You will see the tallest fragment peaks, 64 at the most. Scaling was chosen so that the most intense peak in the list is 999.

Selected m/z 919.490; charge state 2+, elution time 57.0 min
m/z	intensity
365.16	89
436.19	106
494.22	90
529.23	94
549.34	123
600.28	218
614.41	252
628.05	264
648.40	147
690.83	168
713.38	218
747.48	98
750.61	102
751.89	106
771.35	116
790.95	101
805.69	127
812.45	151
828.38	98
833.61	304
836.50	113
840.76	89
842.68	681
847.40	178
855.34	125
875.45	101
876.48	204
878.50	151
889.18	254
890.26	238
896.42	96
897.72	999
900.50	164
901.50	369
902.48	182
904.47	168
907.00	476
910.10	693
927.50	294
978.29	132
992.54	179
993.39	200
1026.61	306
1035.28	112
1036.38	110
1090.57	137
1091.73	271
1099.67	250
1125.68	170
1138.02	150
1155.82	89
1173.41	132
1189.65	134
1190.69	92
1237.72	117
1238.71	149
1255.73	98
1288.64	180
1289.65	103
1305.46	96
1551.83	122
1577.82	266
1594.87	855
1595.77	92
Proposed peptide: [Carbamyl]-ELGDAALVVPTDVRDPK, 0.90
Molecular formula: C79H132N22O28
Backbone bonds with an ion: 8 of 16
From protein: Oxidoreductase (BAE27_13910, A0A1E7YJQ4)
Species: Acidithiobacillus caldus
Precursor neutral mass: 1836.965 Da
Order taken from the database: L2-A5, P10-D12, V13-D15, P16-K17
Fragment annotation: 529.23 is b5; 600.28 is b6; 614.41 is y5; 713.38 is b7; 812.45 is b8; 833.61 is y16^2; 910.10 is precursor-18^2; 927.50 is y8; 1026.61 is y9; 1125.68 is y10; 1238.71 is y11; 1577.82 is b15-17; 1594.87 is b15; 1595.77 is b15 iso1

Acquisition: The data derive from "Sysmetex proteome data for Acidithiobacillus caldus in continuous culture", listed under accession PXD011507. Sample organism: Acidithiobacillus caldus. Proteolytic enzyme: trypsin. These are CID spectra acquired on LTQ Orbitrap Elite. MS2 resolution: low (0.5 m/z tolerance).